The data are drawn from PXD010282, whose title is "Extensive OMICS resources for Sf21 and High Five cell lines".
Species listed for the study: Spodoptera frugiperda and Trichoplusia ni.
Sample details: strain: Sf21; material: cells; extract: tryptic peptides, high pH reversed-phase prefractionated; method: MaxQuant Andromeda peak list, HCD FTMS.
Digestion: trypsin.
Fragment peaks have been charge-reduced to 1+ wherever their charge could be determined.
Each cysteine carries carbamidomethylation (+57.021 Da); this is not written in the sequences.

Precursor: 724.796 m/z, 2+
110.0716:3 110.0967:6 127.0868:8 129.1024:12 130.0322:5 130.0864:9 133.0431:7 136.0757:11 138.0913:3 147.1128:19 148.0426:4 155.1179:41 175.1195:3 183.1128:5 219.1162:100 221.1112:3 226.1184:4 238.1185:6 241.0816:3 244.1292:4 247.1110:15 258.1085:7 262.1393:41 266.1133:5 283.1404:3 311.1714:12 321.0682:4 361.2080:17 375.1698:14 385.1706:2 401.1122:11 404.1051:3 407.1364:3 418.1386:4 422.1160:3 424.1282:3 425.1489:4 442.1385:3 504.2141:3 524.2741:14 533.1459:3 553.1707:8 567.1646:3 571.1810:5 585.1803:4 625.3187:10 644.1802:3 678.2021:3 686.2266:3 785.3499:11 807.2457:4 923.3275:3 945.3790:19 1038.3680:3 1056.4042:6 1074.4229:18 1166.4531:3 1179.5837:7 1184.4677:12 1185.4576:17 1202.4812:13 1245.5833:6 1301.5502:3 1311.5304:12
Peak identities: {"129.1024": "y1-H2O", "130.0864": "y1-NH3", "133.0431": "immonium C(cam)", "136.0757": "immonium Y", "147.1128": "y1", "183.1128": "b2-CH4SO", "219.1162": "a2", "244.1292": "y2-H2O", "247.1110": "b2", "258.1085": "internal QE", "262.1393": "y2", "311.1714": "b3-CH4SO", "321.0682": "internal CC", "361.2080": "y3", "375.1698": "b3", "404.1051": "internal CCT-H2O", "407.1364": "internal CTY-H2O", "418.1386": "internal QEC", "422.1160": "internal CCT", "425.1489": "internal CTY", "504.2141": "b4", "524.2741": "y4", "585.1803": "internal CCTY", "625.3187": "y5", "785.3499": "y6", "807.2457": "b6-NH3", "945.3790": "y7", "1056.4042": "y8-H2O", "1074.4229": "y8", "1184.4677": "y9-H2O", "1185.4576": "y9-NH3", "1202.4812": "y9", "1301.5502": "y10"}
ID: M[+15.9949]VQECCTYVDK
Confidence: 0.99
Molecular formula: C58H93N15O22S3; Theoretical neutral mass: 1447.5782 Da; Explained intensity: 71%; Cleavages seen: 10 of 10; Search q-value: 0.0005; Order not shown by the fragments: none